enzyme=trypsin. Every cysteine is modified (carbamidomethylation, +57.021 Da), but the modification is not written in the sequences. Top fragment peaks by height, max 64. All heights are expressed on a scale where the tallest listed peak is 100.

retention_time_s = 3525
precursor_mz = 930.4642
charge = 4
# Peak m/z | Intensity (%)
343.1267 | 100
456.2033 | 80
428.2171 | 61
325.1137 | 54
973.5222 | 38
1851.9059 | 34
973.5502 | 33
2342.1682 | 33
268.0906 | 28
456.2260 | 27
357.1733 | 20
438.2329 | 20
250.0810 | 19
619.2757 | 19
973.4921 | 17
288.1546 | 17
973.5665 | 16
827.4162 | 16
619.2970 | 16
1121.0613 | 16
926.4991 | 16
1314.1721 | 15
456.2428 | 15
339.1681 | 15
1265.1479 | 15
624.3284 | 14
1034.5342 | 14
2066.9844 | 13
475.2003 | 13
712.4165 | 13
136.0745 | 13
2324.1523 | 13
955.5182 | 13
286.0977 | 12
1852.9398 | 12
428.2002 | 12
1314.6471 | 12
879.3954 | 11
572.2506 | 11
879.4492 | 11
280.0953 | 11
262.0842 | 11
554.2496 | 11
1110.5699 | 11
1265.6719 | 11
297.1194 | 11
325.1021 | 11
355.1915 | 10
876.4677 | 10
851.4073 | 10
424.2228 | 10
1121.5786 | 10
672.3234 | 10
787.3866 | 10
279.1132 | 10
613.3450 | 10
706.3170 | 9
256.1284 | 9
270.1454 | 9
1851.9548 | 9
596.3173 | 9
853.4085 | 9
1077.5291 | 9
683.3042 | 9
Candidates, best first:
* [Gln->pyro-Glu]-QSSGLYSLSSVVSVTSSSQPVTCNVAHPATNTKVDK (fairly confident)
Mods: cyclisation to pyroglutamate on the N-terminus
Formula: C157H256N44O58S
Calculated mass: 3717.8156 Da
Precursor error: +3.3 ppm
Intensity explained: 51%
Bonds covered: 13 of 35
Observed mass: 3717.828 Da
Stretches of unproven order: Q1-S3, L8-V11, V12-V14, S17-Q19, P20-A26, A29-K36
Fragment ions: 136.0745 [imm Y], 268.0906 [b3-H2O], 270.1454 [PAT internal], 286.0977 [b3], 288.1546 [SLS internal], 325.1137 [b4-H2O], 343.1267 [b4], 428.2171 [a5], 456.2033 [b5], 475.2003 [VTCN internal], 572.2506 [PVTCN internal], 619.2757 [b6], 706.3170 [b7], 876.4677 [y8], 955.5182 [y9-H2O], 973.5222 [y9], 1077.5291 [y20^2], 1110.5699 [y10], 1121.0613 [y21^2], 1314.1721 [y25^2], 1851.9548 [y17], 2324.1523 [y22-H2O], 2342.1682 [y22]